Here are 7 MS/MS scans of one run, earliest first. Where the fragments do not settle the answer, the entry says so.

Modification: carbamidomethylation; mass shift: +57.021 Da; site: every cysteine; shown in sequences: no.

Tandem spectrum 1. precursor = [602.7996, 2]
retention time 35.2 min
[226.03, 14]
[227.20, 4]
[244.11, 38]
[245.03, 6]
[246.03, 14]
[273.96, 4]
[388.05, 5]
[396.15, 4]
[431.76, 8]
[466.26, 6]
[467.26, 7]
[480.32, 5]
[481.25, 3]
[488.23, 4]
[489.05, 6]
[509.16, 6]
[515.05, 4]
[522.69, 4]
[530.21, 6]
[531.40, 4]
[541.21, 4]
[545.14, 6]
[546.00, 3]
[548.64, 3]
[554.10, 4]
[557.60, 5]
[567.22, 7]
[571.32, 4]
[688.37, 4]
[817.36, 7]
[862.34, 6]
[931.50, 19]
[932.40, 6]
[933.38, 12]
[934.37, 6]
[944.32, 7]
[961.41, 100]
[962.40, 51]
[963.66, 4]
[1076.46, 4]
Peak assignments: y2 +PK (244.11); y7 (817.36); y8 +N (931.50); y8^2+ (466.26); b2 +CI (273.96); b3 +N (388.05); b7 (862.34); b7^2+ (431.76); b8 +V (961.41); y2-H2O (226.03); b4-H2O (530.21); b8-NH3 (944.32); a2 (246.03); a8 (933.38); y8 iso1 (932.40); b8 iso1 (962.40)
Top hit: CINCSRAVPK
Confidence: very high, 99%
Lower-ranked matches: none

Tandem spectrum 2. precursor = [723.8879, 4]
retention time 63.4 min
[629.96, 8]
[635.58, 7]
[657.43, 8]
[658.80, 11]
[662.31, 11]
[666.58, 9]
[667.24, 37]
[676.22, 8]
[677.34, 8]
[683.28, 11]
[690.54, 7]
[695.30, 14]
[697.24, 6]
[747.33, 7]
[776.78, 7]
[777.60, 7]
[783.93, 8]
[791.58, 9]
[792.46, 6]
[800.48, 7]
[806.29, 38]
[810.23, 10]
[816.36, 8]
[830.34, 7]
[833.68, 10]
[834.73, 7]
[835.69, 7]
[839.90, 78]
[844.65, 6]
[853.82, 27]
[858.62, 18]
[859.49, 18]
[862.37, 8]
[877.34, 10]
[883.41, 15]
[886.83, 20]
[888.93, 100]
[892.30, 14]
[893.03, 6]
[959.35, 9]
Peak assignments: y9 (862.37); y15^2+ (791.58); y23^3+ (839.90); y24^3+ +F (888.93); b16^2+ (959.35)
Top hit: DLFTGCTKKMKISRHIIDASGQSVKA with an M+1 precursor
Confidence: high, 90%
Lower-ranked matches: none

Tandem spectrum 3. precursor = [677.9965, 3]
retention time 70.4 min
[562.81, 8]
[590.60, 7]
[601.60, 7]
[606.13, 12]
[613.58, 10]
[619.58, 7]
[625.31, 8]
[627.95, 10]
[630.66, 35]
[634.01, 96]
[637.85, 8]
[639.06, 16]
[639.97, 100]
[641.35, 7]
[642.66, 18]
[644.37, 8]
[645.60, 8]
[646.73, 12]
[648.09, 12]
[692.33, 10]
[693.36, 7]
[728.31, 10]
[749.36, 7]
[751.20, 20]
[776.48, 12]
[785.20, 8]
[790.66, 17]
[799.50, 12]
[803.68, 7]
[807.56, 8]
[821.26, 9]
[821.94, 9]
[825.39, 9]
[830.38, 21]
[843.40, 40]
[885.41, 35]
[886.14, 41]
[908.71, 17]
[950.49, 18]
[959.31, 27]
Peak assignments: y12^2+ (642.66); b6 (692.33); b7 +G (749.36); b13^2+ (646.73); b16^2+ +YGE (821.26); b13-H2O^2+ (637.85); y18^3+ or b18^3+ (639.97); y14^2+ or b14^2+ (728.31); y17^2+ or b17^2+ (885.41); y18^2+ or b18^2+ (959.31)
Top hit: DFTRGN[Deamidated]GTGGKSIYGEKFP
Confidence: high, 85%
Lower-ranked matches: none

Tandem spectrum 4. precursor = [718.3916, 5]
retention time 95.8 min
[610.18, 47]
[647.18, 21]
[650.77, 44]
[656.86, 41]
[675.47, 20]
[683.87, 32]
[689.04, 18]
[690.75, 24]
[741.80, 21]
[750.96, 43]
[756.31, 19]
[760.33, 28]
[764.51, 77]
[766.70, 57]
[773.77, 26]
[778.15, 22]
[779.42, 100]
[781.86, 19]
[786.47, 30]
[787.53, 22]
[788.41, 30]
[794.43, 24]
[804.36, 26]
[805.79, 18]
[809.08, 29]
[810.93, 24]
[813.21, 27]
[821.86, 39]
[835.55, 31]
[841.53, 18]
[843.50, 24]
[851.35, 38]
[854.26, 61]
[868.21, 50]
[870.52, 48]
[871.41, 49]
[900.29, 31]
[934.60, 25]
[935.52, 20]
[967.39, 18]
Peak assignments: y10 (967.39); y17^2+ (810.93); b14^2+ (813.21); b15^2+ +D (870.52); b16^2+ +K (934.60)
Top hit: DVVYRPRLNPILSTDKVGVVDLAVGGMHSAALSH with an M+1 precursor
Confidence: high, 85%
Lower-ranked matches: none

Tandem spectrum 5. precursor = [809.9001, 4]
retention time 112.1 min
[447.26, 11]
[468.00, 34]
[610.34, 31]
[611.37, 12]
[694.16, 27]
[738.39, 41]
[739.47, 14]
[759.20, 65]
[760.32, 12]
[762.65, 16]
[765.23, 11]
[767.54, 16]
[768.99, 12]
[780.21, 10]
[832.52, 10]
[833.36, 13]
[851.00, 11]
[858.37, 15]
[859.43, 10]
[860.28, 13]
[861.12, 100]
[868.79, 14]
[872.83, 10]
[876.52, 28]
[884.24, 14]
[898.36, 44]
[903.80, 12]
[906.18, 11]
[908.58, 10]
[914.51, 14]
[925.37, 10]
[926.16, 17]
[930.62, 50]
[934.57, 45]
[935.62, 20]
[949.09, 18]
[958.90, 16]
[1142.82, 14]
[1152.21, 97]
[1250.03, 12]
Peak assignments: y4 (447.26); y5 +Y (610.34); y6 +Q (738.39); y8 +PV (934.57); y8^2+ (468.00); y14^2+ (759.20); y15^2+ +F (832.52); y16^2+ +W (925.37); b12^2+ (694.16); b22^2+ (1250.03); b24^3+ +QY (930.62); y5 iso1 (611.37); y6 iso1 (739.47); y8 iso1 (935.62)
Top hit: DKYHITGFPTLIWFPPDGSEPVQYSNAR with an M+1 precursor
Confidence: low, 60%
Lower-ranked matches: none

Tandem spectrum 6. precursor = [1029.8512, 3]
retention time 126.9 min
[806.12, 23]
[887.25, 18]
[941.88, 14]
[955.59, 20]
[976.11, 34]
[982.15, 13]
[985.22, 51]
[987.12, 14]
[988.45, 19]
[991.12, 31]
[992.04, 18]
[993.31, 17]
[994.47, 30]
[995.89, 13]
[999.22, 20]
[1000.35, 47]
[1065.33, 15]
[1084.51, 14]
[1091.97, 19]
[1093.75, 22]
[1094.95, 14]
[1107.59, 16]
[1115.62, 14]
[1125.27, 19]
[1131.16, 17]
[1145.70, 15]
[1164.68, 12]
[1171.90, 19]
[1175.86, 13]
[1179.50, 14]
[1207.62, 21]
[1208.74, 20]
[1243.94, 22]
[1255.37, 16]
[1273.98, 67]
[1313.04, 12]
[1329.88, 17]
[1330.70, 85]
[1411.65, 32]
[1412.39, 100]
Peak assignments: y18^2+ (993.31); b9 (955.59); b21^2+ (1115.62); b22^2+ +K (1179.50); b24^2+ +GM (1273.98); b26^2+ +LY (1411.65); b10-H2O (1084.51); b19-H2O^2+ (999.22)
Top hit: DIDEAKLAVFQGIDSPVSESQKGMLYFV with an M+1 precursor
Confidence: moderate, 80%
Lower-ranked matches: none

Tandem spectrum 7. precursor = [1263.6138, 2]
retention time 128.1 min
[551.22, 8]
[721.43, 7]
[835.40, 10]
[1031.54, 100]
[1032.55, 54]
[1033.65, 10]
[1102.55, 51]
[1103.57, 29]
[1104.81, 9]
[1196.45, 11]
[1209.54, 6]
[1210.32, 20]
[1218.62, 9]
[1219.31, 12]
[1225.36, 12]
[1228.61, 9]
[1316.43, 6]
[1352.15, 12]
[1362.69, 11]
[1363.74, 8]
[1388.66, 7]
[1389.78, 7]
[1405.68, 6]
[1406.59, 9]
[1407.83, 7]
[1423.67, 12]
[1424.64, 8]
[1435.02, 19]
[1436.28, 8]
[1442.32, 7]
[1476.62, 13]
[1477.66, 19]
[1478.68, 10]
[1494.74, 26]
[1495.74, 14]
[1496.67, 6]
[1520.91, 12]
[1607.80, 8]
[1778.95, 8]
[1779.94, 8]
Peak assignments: y4 (551.22); y6 +GI (721.43); y7 +N (835.40); y9 +PV (1031.54); y10 +A (1102.55); y12 +LF (1362.69); y14 +GT (1520.91); y15 +S (1607.80); y17 +GN (1778.95); b14 (1423.67); b15 +A (1494.74); b14-H2O (1405.68); b14-NH3 (1406.59); b15-H2O (1476.62); b15-NH3 (1477.66); y9 iso1 (1032.55); y10 iso1 (1103.57); y12 iso1 (1363.74); b14 iso1 (1424.64); b15-NH3 iso1 (1478.68); b15 iso1 (1495.74); y17 iso1 (1779.94)
Top hit: DNAAVFEGNSGTLFAPVNGIWSMK with an M+1 precursor
Confidence: high, 90%
Lower-ranked matches: none

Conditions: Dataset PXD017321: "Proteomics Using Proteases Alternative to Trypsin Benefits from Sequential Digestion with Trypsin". Sampled organism(s): Schizosaccharomyces pombe OY26. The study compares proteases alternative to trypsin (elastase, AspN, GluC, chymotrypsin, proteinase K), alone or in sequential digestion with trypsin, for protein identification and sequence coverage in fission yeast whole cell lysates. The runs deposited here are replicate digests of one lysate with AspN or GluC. The sample: strain: oy26; material: whole cell lysate; extract: in-gel digest with AspN. Digestion was done with Asp-N. Spectra were acquired by CID fragmentation; the instrument was LTQ Orbitrap Elite. Expect fragment mass errors of up to 0.5 m/z.